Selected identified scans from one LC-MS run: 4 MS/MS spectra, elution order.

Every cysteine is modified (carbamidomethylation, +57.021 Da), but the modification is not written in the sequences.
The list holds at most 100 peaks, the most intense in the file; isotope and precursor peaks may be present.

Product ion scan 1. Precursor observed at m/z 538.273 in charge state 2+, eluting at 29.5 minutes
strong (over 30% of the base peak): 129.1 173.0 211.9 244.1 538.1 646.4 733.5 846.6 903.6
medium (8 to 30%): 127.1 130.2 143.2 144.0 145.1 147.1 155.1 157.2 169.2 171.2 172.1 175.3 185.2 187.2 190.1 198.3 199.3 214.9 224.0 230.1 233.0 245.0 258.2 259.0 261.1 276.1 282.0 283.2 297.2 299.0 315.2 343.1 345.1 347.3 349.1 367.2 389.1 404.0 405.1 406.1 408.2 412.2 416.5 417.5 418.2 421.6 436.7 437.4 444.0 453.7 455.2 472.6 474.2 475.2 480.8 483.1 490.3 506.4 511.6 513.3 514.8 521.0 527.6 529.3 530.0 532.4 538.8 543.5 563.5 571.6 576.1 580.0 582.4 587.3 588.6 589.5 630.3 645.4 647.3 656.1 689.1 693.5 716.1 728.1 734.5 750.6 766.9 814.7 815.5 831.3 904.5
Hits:
1. ATGLSGDEGLR | 0.99
Modified residues: none
Peak labels:
175.3,y(1)
474.2,y(4)
646.4,y(6)
733.5,y(7)
846.6,y(8)
903.6,y(9)
173.0,b(2)
230.1,b(3)
157.2,y(1)-H2O
155.1,b(2)-H2O
145.1,a(2)
529.3,precursor-H2O^2+
647.3,y(6) 13C
734.5,y(7) 13C
904.5,y(9) 13C

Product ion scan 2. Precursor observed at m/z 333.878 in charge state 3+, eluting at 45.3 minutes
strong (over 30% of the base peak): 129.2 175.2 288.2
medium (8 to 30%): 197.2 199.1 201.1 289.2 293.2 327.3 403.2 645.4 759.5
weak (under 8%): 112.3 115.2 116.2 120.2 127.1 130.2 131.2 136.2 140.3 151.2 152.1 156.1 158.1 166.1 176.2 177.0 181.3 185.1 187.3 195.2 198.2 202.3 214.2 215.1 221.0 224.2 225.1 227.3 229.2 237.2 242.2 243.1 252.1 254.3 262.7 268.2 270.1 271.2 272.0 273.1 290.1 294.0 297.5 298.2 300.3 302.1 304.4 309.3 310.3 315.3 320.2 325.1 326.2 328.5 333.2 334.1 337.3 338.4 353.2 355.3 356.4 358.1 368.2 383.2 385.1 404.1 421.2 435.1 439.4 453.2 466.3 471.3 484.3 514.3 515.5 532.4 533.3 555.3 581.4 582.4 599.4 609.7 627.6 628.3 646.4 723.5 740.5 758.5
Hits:
1. IKLLEDIR | 0.99
Modified residues: none
Peak labels:
175.2,y(1)
288.2,y(2)
403.2,y(3)
532.4,y(4)
645.4,y(5)
758.5,y(6)
242.2,b(2)
355.3,b(3)
224.2,b(2)-H2O
337.3,b(3)-H2O
214.2,a(2)
327.3,a(3)
404.1,y(3) 13C
533.3,y(4) 13C
646.4,y(5) 13C

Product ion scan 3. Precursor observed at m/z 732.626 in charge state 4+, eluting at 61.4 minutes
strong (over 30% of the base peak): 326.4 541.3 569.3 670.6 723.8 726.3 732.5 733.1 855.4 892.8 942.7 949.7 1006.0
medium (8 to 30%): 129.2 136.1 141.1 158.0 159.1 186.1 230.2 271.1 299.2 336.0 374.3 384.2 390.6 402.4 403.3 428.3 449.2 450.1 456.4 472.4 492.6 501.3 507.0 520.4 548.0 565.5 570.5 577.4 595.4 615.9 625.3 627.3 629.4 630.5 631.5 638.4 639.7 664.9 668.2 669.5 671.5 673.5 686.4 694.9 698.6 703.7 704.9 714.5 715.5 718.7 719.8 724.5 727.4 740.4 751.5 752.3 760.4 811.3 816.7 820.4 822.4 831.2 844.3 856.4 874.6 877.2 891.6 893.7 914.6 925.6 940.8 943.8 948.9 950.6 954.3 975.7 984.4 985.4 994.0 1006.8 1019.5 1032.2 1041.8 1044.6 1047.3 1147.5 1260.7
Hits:
1. RVEAITQGSPLDPATMIGAQASSEQLEK | 0.90
Modified residues: none
Peak labels:
820.4,y(7)
891.6,y(8)
1147.5,y(11)
1260.7,y(12)
831.2,y(16)^2+
456.4,b(4)
569.3,b(5)
670.6,b(6)
336.0,b(6)^2+
855.4,b(8)
942.7,b(9)
520.4,b(10)^2+
718.7,b(14)^2+
925.6,b(9)-NH3
428.3,b(8)^2+ or a(4)
1019.5,y(9) or b(20)^2+
570.5,b(5) 13C
671.5,b(6) 13C
856.4,b(8) 13C
943.8,b(9) 13C

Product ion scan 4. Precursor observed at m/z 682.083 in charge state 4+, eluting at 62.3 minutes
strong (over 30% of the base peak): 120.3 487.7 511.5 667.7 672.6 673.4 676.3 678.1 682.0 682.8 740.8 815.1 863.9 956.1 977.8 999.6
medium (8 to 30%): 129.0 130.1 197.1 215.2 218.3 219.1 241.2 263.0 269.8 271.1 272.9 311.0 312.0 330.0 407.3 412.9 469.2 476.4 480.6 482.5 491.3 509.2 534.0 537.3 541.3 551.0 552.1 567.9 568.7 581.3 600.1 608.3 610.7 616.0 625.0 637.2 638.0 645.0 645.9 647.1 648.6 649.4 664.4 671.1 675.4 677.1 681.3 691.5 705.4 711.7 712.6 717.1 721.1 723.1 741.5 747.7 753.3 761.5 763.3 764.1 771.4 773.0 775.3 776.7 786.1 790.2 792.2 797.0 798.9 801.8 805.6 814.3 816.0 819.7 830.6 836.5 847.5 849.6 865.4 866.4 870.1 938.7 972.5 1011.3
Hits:
1. LSGGTLATAGGLVFSGEEDGHLDAHDAK | 0.90
Modified residues: none
Peak labels:
218.3,y(2)
541.3,y(5)
740.8,y(14)^2+
814.3,y(15)^2+
863.9,y(16)^2+
977.8,y(19)^2+
999.6,b(12)
120.3,Imm-F

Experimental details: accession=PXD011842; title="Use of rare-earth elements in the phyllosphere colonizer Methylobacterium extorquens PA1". In terms of species, the sample is from Methylorubrum extorquens PA1. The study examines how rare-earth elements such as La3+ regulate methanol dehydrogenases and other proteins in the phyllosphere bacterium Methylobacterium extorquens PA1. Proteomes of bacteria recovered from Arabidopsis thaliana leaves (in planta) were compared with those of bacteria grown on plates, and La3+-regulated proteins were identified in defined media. Recorded for this sample: strain: PA1; material: bacterial cells; setting: in planta (Arabidopsis thaliana phyllosphere). The protease used was trypsin. Mass spectrometer: Orbitrap Fusion. Fragmentation method: HCD. Low-resolution MS/MS; allow 0.5 m/z on fragment masses.